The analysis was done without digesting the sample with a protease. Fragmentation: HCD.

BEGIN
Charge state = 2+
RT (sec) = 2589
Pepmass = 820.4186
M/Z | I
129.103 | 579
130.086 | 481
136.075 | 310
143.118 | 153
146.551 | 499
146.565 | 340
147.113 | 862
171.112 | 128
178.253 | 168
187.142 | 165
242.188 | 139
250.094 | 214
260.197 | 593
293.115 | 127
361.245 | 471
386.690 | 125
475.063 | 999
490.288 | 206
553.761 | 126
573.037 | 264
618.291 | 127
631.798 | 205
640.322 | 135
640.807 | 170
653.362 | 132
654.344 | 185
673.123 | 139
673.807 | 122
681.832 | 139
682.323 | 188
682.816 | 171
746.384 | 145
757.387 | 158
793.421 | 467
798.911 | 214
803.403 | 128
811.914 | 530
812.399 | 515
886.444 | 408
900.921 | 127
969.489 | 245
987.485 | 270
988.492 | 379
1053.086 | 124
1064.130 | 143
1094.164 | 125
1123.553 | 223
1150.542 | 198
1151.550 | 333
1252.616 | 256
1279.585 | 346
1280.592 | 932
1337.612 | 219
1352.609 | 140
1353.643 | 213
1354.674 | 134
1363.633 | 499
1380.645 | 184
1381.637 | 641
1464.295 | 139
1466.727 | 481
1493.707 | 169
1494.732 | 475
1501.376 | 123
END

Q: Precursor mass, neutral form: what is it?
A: Mass (neutral) 1638.823 Da, computed as (m/z − 1.00728) × 2.

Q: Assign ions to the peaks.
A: 147.113 -> y1 +K, 260.197 -> y2 +L, 361.245 -> y3 +T, 490.288 -> y4 +E, 653.362 -> y5 +Y, 171.112 -> b2 +GL, 757.387 -> b7, 886.444 -> b8 +E, 987.485 -> b9 +T, 1150.542 -> b10 +Y, 1279.585 -> b11 +E, 1380.645 -> b12 +T, 1493.707 -> b13 +L, 129.103 -> y1-H2O, 130.086 -> y1-NH3, 242.188 -> y2-H2O, 969.489 -> b9-H2O, 631.798 -> b11-NH3^2+, 1363.633 -> b12-NH3, 682.323 -> b12-NH3^2+, 143.118 -> a2, 811.914 -> p-NH3^2+, 136.075 -> Y immonium

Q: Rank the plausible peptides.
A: GLSTRNQETYETLK
Estimated probability: 99%

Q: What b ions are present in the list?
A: b2, b7, b8, b9, b10, b11, b12 and b13.

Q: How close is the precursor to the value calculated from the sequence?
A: Theoretical m/z = 820.4179, thus error = +0.8 ppm.

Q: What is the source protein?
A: High affinity immunoglobulin epsilon receptor subunit gamma (FCER1G, P30273), residues 67 to 80.

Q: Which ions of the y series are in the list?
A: y1, y2, y3, y4 and y5.